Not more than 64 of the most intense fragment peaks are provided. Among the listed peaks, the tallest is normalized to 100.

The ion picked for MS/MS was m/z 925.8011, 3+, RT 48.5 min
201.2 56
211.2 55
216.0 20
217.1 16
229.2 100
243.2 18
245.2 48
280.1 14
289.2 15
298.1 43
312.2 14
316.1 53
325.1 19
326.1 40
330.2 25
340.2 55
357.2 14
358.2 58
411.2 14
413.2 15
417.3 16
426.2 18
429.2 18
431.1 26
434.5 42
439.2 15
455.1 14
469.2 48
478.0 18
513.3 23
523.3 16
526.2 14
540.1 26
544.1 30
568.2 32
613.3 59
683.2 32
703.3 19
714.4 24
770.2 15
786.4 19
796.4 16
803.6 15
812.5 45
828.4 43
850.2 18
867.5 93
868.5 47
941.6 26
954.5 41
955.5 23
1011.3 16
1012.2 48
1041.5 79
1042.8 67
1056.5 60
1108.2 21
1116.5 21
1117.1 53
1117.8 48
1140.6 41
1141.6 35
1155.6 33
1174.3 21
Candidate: LDEADPISQNYFLEVSSPGAERPLK
Reliability: 0.99
Modified residues: none
Theoretical neutral mass: 2774.3763 Da
Precursor error: +1.9 ppm
Intensity explained: 39%
Bonds covered: 10 of 24
Organism: Bacillus subtilis
Order not fixed by the main ion series: L1-D2, P6-E14, P18-E21, P23-K25
Matched peaks: y3+ +PLK at 357.2; y4+ +R at 513.3; y8+ at 867.5; y9+ +S at 954.5; y9++ at 478.0; y10+ +S at 1041.5; y11+ +V at 1140.6; y20++ at 1117.1; y21++ +D at 1174.3; b2+ +LD at 229.2; b3+ +E at 358.2; b4+ +A at 429.2; b5+ +D at 544.1; y2-NH3+ at 243.2; b4-H2O+ at 411.2; b5-H2O+ at 526.2; a2+ at 201.2; a3+ at 330.2; y8+ 13C at 868.5; y9+ 13C at 955.5; y11+ 13C at 1141.6

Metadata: Sample species: Bacillus subtilis subsp. subtilis NCIB 3610 = ATCC 6051 = DSM 10. Sample conditions: strain: NCIB 3610; material: pellicle biofilm cells; time: 28 h. Proteolysis was carried out with trypsin. Peptides were fragmented with HCD. Fragment m/z values are accurate only to about 0.5.